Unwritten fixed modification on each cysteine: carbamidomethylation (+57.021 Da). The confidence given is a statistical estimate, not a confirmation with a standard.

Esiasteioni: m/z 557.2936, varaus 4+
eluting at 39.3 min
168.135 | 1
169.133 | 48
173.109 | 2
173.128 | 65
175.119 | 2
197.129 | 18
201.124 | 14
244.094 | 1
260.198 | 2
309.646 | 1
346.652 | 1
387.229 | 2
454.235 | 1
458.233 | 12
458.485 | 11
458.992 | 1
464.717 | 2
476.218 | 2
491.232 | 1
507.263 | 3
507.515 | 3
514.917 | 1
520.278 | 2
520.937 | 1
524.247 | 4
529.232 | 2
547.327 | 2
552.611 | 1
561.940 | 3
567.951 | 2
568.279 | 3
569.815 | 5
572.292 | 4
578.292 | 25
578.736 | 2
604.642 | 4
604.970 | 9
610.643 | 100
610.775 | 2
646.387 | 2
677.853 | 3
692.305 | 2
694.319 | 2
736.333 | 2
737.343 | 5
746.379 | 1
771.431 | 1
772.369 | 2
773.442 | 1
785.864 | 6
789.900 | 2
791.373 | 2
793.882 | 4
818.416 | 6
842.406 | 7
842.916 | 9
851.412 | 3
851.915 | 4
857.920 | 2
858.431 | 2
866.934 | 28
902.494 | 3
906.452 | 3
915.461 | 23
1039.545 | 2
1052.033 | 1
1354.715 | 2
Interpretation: TVPVPPGSHSEVHEEREVIK (99%)
Modifications: none
Formula: C97H156N28O32
Intensity explained: 73%
Bonds covered: 12 of 19
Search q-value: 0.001
Species: Ramazzottius varieornatus
Observed mass: 2225.145 Da
Order not fixed by the main ion series: T1-V2, P3-V4, S10-E11, E15-V18, I19-K20
Annotation: 260.198: y2, 773.442: y6, 387.229: y6(2+), 902.494: y7, 1039.545: y8, 520.278: y8(2+), 569.815: y9(2+), 677.853: y11(2+), 746.379: y12(2+), 789.900: y13(2+), 818.416: y14(2+), 866.934: y15(2+), 578.292: y15(3+), 915.461: y16(2+), 610.643: y16(3+), 507.263: y18(4+), 201.124: b2, 857.920: y15-18(2+), 858.431: y15-17(2+), 906.452: y16-18(2+), 173.128: a2, 169.133: int(VP-28), 197.129: int(VP), 507.515: y18(4+) 13C

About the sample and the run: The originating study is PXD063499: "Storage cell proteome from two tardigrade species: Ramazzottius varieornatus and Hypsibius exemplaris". The study covers Ramazzottius varieornatus and Hypsibius exemplaris. The sample: material: storage cells; treatment: starved 48 h. The peptides come from proteins digested with trypsin. Instrument: Orbitrap Exploris 480, HCD.